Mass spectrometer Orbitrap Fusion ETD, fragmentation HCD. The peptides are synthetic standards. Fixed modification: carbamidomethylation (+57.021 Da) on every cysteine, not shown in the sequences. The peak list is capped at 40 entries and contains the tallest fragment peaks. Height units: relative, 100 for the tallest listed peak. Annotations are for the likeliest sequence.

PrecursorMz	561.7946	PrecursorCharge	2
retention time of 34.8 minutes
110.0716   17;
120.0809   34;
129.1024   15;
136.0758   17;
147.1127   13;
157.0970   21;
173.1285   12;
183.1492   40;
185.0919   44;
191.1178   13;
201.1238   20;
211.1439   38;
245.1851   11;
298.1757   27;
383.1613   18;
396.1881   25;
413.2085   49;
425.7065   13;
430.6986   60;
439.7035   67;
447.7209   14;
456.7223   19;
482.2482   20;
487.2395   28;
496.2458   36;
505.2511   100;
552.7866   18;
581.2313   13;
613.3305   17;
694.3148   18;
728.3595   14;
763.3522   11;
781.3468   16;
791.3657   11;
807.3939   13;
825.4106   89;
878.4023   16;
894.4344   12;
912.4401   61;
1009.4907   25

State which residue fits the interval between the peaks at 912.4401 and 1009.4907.
The peaks are 97.0506 apart, matching proline (P) with residue mass 97.0528.

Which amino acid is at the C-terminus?
Leucine or isoleucine (L/I)

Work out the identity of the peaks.
- y2 +LL, 245.1851
- y6, 613.3305
- y7 +D, 728.3595
- y8 +P, 825.4106
- y8++, 413.2085
- y9 +S, 912.4401
- y9++, 456.7223
- y10 +P, 1009.4907
- y10++, 505.2511
- b2 +LP, 211.1439
- b3 +S, 298.1757
- b8, 791.3657
- b8++, 396.1881
- b9 +S, 878.4023
- b9++, 439.7035
- b10++ +L, 496.2458
- y8-H2O, 807.3939
- y9-H2O, 894.4344
- y9-H2O++, 447.7209
- b9-H2O++, 430.6986
- b10-H2O++, 487.2395
- a2, 183.1492
- precursor-H2O++, 552.7866
- PS-CO internal, 157.0970
- SL-CO internal, 173.1285
- PS internal, 185.0919
- SL internal, 201.1238
- PDSGHS internal, 581.2313
- immonium H, 110.0716

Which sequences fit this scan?
LPSPDSGHSLL, probability 0.99

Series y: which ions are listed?
y2, y6, y7, y8, y9 and y10.